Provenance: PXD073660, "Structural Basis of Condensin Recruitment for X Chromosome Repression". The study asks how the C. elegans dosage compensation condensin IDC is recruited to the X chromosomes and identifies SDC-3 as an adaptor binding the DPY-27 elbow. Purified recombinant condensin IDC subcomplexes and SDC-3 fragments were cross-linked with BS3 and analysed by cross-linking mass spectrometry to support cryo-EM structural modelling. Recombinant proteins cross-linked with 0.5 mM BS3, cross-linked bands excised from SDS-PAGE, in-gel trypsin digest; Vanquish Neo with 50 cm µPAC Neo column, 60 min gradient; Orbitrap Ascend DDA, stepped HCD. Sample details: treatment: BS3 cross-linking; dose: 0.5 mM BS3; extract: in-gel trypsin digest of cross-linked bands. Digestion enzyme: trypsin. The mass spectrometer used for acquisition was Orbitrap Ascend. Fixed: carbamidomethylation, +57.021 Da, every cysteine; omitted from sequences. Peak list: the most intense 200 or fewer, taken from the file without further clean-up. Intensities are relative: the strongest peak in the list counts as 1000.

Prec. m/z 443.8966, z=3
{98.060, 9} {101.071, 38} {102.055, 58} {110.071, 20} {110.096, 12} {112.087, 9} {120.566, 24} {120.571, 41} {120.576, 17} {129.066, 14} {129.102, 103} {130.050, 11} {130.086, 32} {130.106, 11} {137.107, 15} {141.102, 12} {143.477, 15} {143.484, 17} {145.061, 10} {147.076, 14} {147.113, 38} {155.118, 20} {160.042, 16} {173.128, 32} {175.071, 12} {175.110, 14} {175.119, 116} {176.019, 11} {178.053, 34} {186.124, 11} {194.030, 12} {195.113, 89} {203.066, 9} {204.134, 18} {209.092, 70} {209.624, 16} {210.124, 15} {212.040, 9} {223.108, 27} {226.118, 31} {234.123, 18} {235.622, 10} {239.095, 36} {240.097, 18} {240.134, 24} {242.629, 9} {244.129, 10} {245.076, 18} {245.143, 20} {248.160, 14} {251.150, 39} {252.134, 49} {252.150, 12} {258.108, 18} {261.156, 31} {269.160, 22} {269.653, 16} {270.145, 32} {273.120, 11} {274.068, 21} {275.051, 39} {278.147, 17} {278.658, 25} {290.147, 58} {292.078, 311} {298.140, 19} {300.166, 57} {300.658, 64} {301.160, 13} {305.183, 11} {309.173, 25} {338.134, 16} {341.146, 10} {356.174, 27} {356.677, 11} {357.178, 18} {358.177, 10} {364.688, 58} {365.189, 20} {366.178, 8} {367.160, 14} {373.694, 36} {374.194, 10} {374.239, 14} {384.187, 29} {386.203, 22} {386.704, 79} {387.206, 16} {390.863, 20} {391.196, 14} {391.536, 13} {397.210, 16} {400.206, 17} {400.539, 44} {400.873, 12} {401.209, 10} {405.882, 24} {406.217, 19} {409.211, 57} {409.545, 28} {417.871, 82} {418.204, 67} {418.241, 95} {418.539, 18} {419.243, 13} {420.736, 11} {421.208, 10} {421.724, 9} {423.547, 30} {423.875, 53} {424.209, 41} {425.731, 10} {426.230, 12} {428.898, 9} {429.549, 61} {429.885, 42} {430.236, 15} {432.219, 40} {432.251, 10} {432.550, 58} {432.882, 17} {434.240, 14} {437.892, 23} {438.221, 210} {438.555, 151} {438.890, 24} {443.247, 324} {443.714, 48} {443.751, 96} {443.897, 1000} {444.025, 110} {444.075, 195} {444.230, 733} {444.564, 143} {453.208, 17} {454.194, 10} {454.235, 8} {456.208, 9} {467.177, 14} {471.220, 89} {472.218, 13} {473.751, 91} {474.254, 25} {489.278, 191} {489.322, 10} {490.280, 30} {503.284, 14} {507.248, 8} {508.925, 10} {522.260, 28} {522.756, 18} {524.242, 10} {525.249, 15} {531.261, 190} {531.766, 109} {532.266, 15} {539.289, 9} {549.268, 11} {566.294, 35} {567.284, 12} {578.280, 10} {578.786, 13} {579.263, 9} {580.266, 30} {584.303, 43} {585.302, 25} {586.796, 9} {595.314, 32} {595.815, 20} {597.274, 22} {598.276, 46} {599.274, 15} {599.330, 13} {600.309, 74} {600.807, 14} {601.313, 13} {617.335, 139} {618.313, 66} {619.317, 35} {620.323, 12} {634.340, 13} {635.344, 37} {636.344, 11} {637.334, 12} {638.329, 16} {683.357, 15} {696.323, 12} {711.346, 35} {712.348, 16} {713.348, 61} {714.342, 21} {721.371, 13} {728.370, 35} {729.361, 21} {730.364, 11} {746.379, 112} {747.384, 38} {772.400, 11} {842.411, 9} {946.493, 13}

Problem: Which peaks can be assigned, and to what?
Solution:
* 175.12 = y1
* 290.15 = y2
* 418.24 = y3
* 209.62 = y3^2
* 489.28 = y4
* 245.14 = y4^2
* 617.34 = y5
* 309.17 = y5^2
* 746.38 = y6
* 373.69 = y6^2
* 430.24 = y7^2
* 946.49 = y8
* 473.75 = y8^2
* 531.26 = y9^2
* 595.31 = y10^2
* 397.21 = y10^3
* 269.16 = b2
* 384.19 = b3
* 471.22 = b4
* 584.30 = b5
* 713.35 = b6
* 421.21 = b7^2
* 578.28 = b10^2
* 273.12 = y2-NH3
* 599.33 = y5-H2O
* 600.31 = y5-NH3
* 300.17 = y5-H2O^2
* 300.66 = y5-NH3^2
* 728.37 = y6-H2O
* 364.69 = y6-H2O^2
* 421.72 = y7-NH3^2
* 522.26 = y9-H2O^2
* 586.80 = y10-NH3^2
* 251.15 = b2-H2O
* 252.13 = b2-NH3
* 366.18 = b3-H2O
* 367.16 = b3-NH3
* 453.21 = b4-H2O
* 454.19 = b4-NH3
* 566.29 = b5-H2O
* 567.28 = b5-NH3
* 696.32 = b6-NH3
* 437.89 = precursor-H2O^3
* 438.22 = precursor-NH3^3
* 443.90 = precursor^3
* 175.07 = int DS-CO
* 203.07 = int DS
* 240.10 = int EQ-H2O
* 244.13 = int KD
* 258.11 = int EQ
* 101.07 = immonium Q
* 102.06 = immonium E
* 112.09 = immonium R-NH3
* 301.16 = y5-NH3^2 M+1
* 365.19 = y6-H2O^2 M+1
* 374.19 = y6^2 M+1
* 419.24 = y3 M+1
* 438.56 = precursor-NH3^3 M+1
* 438.89 = precursor-NH3^3 M+2
* 444.23 = precursor^3 M+1
* 444.56 = precursor^3 M+2
* 474.25 = y8^2 M+1
* 490.28 = y4 M+1
* 531.77 = y9^2 M+1
* 532.27 = y9^2 M+2
* 578.79 = b10^2 M+1
* 585.30 = b5 M+1
* 595.82 = y10^2 M+1
* 601.31 = y5-NH3 M+1
* 747.38 = y6 M+1

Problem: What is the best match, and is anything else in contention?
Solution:
- (+26)-NKDSIEQAKDR: 90%